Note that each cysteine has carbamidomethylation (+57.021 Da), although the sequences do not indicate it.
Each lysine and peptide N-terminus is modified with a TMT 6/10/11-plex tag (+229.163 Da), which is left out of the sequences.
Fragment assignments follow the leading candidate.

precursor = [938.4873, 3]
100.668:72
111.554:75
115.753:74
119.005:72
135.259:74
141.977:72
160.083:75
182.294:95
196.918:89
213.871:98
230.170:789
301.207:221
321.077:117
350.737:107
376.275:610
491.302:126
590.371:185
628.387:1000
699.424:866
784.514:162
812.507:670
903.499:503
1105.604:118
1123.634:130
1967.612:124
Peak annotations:
376.275: y1 +K
491.302: y2 +D
590.371: y3 +V
903.499: y6 +PTD
301.207: b1 +A
628.387: b4 +IVD
699.424: b5 +A
812.507: b6 +L
784.514: a6
230.170: tag ion
Leading candidate: AIVDALPPPCESACTVPTDVDK [0.90]
Molecular formula: C116[13C]8H203N27[15N]2O40S2 | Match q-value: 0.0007 | Residues whose order the peaks leave open: I2-D4, P7-V16, P17-D19

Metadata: Biological source: Homo sapiens. The proteins were cleaved with trypsin. Mass spectrometer: Q Exactive.